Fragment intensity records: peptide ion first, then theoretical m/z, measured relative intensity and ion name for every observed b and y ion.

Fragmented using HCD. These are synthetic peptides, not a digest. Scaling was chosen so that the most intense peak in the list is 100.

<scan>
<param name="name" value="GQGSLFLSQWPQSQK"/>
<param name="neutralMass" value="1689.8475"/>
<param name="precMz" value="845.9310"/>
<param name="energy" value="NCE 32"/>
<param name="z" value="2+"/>
<moz>147.113 186.087 243.109 275.171 330.141 362.203 443.225 490.262 587.315 590.293 703.377 773.394 901.453 988.485 1101.569 1104.547 1248.637 1361.721 1448.753 1505.775</moz>
<ab>10.0 14.0 6.0 3.0 3.0 19.0 2.0 2.0 100.0 2.0 2.0 31.0 7.0 39.0 27.0 3.0 25.0 6.0 2.0 7.0</ab>
<ann>"y1" "b2" "b3" "y2" "b4" "y3" "b5" "y4" "y5" "b6" "b7" "y6" "y7" "y8" "y9" "b10" "y10" "y11" "y12" "y13"</ann>
</scan>

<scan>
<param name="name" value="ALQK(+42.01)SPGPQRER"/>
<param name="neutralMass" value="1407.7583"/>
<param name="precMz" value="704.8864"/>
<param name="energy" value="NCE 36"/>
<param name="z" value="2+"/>
<moz>175.119 185.128 304.162 313.187 420.228 463.744 483.293 548.797 612.826 669.368 839.448 926.480 1234.654</moz>
<ab>100.0 26.0 9.0 38.0 48.0 31.0 23.0 14.0 37.0 11.0 51.0 31.0 26.0</ab>
<ann>"y1" "b2" "y2" "b3" "y7++" "y8++" "b4" "y9++" "y10++" "y11++" "y7" "y8" "b11"</ann>
</scan>

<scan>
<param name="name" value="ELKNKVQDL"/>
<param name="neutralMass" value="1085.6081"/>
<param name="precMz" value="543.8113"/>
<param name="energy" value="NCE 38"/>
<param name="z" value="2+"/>
<moz>132.102 247.129 375.187 420.751 422.748 474.256 478.264 479.290 485.272 602.351 613.367 712.435 716.394 840.494 844.489</moz>
<ab>100.0 89.0 29.0 8.0 41.0 8.0 43.0 24.0 33.0 43.0 7.0 19.0 81.0 8.0 100.0</ab>
<ann>"y1" "y2" "y3" "b7++" "y7++" "y4" "b8++" "y8++" "b4" "y5" "b5" "b6" "y6" "b7" "y7"</ann>
</scan>

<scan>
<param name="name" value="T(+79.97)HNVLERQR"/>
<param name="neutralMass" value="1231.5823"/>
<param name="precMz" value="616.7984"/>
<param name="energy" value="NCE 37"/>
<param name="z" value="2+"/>
<moz>175.119 303.178 457.762 459.279 526.291 701.405 914.517</moz>
<ab>37.0 16.0 15.0 13.0 100.0 11.0 12.0</ab>
<ann>"y1" "y2" "y7++" "y3" "y8++" "y5" "y7"</ann>
</scan>

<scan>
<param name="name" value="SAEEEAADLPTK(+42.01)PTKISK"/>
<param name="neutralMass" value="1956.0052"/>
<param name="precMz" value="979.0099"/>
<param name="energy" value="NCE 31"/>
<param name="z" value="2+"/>
<moz>159.076 288.119 417.162 546.204 617.241 673.424 803.305 1041.630 1154.714 1269.741 1340.778 1411.816</moz>
<ab>10.0 10.0 9.0 9.0 15.0 53.0 16.0 100.0 29.0 36.0 26.0 20.0</ab>
<ann>"b2" "b3" "b4" "b5" "b6" "y6" "b8" "y9" "y10" "y11" "y12" "y13"</ann>
</scan>

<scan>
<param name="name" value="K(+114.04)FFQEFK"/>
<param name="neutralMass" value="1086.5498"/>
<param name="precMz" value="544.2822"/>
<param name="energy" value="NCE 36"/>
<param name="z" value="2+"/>
<moz>147.113 294.181 390.214 423.224 537.282 551.282 665.341 698.351 794.383 845.419</moz>
<ab>48.0 83.0 11.0 33.0 14.0 26.0 4.0 100.0 5.0 63.0</ab>
<ann>"y1" "y2" "b2" "y3" "b3" "y4" "b4" "y5" "b5" "y6"</ann>
</scan>

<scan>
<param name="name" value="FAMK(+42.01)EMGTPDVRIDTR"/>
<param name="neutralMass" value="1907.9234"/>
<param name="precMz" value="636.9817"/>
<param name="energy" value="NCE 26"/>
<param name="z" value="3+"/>
<moz>219.113 276.167 350.153 380.227 486.267 520.259 565.302 630.822 649.301 695.343 780.396 817.389 845.916 881.435 971.527</moz>
<ab>24.0 58.0 3.0 34.0 9.0 9.0 42.0 55.0 8.0 100.0 71.0 9.0 54.0 19.0 3.0</ab>
<ann>"b2" "y2" "b3" "y6++" "y8++" "b4" "y10++" "y11++" "b5" "y12++" "y13++" "b14++" "y14++" "y15++" "y8"</ann>
</scan>

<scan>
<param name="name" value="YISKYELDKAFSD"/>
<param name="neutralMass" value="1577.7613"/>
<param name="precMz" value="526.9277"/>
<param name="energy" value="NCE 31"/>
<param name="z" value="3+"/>
<moz>134.045 221.077 277.155 364.187 368.145 392.697 398.198 439.182 492.282 567.277 606.319 608.298 651.814 655.345 679.853 682.304 708.356 795.388 924.431 1012.499 1087.494</moz>
<ab>23.0 39.0 22.0 2.0 7.0 1.0 1.0 2.0 5.0 8.0 4.0 16.0 100.0 2.0 2.0 24.0 29.0 17.0 13.0 2.0 26.0</ab>
<ann>"y1" "y2" "b2" "b3" "y3" "b6++" "y7++" "y4" "b4" "y5" "b10++" "y10++" "y11++" "b5" "b11++" "y6" "y12++" "y7" "y8" "b8" "y9"</ann>
</scan>

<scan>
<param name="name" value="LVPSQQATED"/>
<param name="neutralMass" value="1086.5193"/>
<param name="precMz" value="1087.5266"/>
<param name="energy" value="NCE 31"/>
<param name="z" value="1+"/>
<moz>213.160 263.087 364.135 435.172 525.303 563.231 653.362 691.289 778.321 825.446 875.374 954.489 974.443</moz>
<ab>7.1 3.6 8.3 3.6 2.4 17.9 6.0 8.3 1.2 2.4 100.0 2.4 3.6</ab>
<ann>"b2" "y2" "y3" "y4" "b5" "y5" "b6" "y6" "y7" "b8" "y8" "b9" "y9"</ann>
</scan>

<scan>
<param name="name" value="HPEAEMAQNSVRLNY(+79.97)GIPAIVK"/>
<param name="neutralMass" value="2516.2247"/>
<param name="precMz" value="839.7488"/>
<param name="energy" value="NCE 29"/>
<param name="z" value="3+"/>
<moz>147.113 235.119 246.181 359.265 364.162 430.302 435.199 504.714 527.355 548.230 564.241 662.363 675.815 695.282 697.461 711.897 732.357 755.413 766.319 789.378 812.435 876.464 894.377 910.893 911.982 939.404 977.503 995.946 1008.420 1042.024 1044.472 1054.533 1077.542 1079.991 1136.533 1142.064 1167.617 1186.067 1190.590</moz>
<ab>36.0 100.0 57.0 17.0 5.0 3.0 3.0 2.0 66.0 2.0 5.0 5.0 2.0 4.0 4.0 2.0 2.0 3.0 4.0 5.0 4.0 2.0 3.0 5.0 14.0 37.0 13.0 68.0 3.0 8.0 5.0 4.0 25.0 29.0 13.0 27.0 4.0 4.0 29.0</ab>
<ann>"y1" "b2" "y2" "y3" "b3" "y4" "b4" "b9++" "y5" "b10++" "b5" "y11++" "b12++" "b6" "y7" "y12++" "b13++" "y13++" "b7" "b14++" "y14++" "y15++" "b8" "b15++" "y16++" "b16++" "y17++" "b17++" "b9" "y18++" "b18++" "y9" "y19++" "b19++" "b20++" "y20++" "y10" "b21++" "y21++"</ann>
</scan>

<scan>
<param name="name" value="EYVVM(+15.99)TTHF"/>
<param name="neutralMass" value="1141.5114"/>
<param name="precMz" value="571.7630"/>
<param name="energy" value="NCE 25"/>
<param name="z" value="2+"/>
<moz>166.086 293.113 303.145 326.642 376.176 392.182 404.193 425.710 491.250 505.241 507.242 652.276 751.344 850.413 1013.476</moz>
<ab>5.0 41.0 12.0 1.0 33.0 13.0 8.0 22.0 2.0 35.0 4.0 88.0 100.0 57.0 2.0</ab>
<ann>"y1" "b2" "y2" "y5++" "y6++" "b3" "y3" "y7++" "b4" "y4" "y8++" "y5" "y6" "y7" "y8"</ann>
</scan>

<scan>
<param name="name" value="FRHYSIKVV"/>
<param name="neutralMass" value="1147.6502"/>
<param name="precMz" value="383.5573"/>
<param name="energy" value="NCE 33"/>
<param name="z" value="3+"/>
<moz>118.086 173.128 217.155 221.121 302.653 304.177 345.250 346.169 402.711 441.236 458.334 466.759 516.293 545.366 604.299 691.331 804.415 932.510</moz>
<ab>58.0 13.0 11.0 18.0 13.0 86.0 20.0 51.0 9.0 100.0 4.0 8.0 15.0 4.0 21.0 86.0 59.0 14.0</ab>
<ann>"y1" "y3++" "y2" "b3++" "b4++" "b2" "y3" "b5++" "b6++" "b3" "y4" "b7++" "b8++" "y5" "b4" "b5" "b6" "b7"</ann>
</scan>